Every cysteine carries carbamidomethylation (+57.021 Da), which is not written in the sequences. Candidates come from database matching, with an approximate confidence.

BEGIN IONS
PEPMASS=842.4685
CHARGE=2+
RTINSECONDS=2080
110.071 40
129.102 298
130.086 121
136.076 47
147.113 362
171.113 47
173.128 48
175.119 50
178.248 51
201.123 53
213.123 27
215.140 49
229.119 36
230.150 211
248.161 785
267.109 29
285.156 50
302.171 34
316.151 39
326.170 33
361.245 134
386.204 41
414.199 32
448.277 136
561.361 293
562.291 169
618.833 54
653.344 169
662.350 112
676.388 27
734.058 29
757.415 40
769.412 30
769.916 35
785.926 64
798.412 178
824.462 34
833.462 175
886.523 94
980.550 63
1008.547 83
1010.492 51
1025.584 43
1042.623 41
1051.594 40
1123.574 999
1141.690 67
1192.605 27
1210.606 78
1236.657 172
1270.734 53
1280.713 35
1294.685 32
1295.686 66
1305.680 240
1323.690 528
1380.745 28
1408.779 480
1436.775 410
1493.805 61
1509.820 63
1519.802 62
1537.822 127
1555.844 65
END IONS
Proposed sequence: IGNEEVRPIDISITK (secure)
Monoisotopic mass: 1682.9203 Da; Error: +1.3 ppm; Share of listed intensity explained: 90%; Bond coverage: 13 of 14; Source protein: ATP synthase subunit a (atpB, A0A2D3L3Z4); Residues: 117-131; Precursor neutral mass: 1682.922 Da; Order not fixed by the main ion series: P8-I9
Peaks accounted for: 129.102 y1-H2O, 130.086 y1-NH3, 147.113 y1, 171.113 b2, 173.128 int. IS-CO, 201.123 int. IS, 215.140 int. IT, 229.119 int. EV, 230.150 y2-H2O, 248.161 y2, 285.156 b3, 302.171 int. SIT, 316.151 int. DIS, 326.170 int. PID, 361.245 y3, 386.204 a4, 414.199 b4, 448.277 y4, 561.361 y5, 562.291 b10^2, 618.833 b11^2, 653.344 b12-H2O^2, 662.350 b12^2, 676.388 y6, 757.415 y13^2, 769.412 b14^2, 769.916 b14^2+i, 785.926 y14^2, 798.412 b7, 833.462 precursor-H2O^2, 886.523 y8, 980.550 a9, 1008.547 b9, 1042.623 y9, 1123.574 b10, 1141.690 y10, 1236.657 b11, 1270.734 y11, 1305.680 b12-H2O, 1323.690 b12, 1408.779 a13, 1436.775 b13, 1509.820 a14, 1519.802 b14-H2O, 1537.822 b14

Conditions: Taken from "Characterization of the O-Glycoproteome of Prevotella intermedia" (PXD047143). Biological source: Prevotella intermedia ATCC 25611 = DSM 20706. Experimental condition: strain: ATCC 25611. For digestion, trypsin was used. Acquired on Orbitrap Fusion Lumos.